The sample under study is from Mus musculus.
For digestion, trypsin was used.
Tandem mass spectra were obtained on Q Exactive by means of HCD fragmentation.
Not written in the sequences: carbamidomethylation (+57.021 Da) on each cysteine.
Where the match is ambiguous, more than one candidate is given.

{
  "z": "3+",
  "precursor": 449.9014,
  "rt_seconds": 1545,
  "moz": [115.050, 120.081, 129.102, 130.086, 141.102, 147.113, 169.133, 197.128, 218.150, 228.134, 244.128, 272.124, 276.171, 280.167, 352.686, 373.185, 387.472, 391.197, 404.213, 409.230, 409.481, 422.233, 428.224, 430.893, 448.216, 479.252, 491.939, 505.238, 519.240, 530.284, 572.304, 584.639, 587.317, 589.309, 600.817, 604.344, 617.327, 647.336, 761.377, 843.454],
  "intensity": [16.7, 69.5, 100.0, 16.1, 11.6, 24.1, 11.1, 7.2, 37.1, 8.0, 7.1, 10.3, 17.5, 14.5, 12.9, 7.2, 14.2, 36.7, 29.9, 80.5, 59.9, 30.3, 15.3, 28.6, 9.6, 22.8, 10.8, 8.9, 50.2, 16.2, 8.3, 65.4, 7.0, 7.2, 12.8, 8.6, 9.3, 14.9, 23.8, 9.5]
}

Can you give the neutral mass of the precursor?
From (m/z − 1.00728) × 3 we get 1346.682 Da.

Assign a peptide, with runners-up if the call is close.
FKDPVK[GG]DGEAK
Certainty: 98%

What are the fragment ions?
147.113	y1
218.150	y2
404.213	y4
519.240	y5
761.377	y6
479.252	y8(2+)
600.817	y10(2+)
276.171	b2
391.197	b3
587.317	b5
129.102	y1-H2O
130.086	y1-NH3
373.185	b3-H2O
120.081	immonium F

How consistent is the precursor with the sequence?
The error is -0.5 ppm, given a calculated m/z of 449.9016.

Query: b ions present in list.
b2, b3 and b5.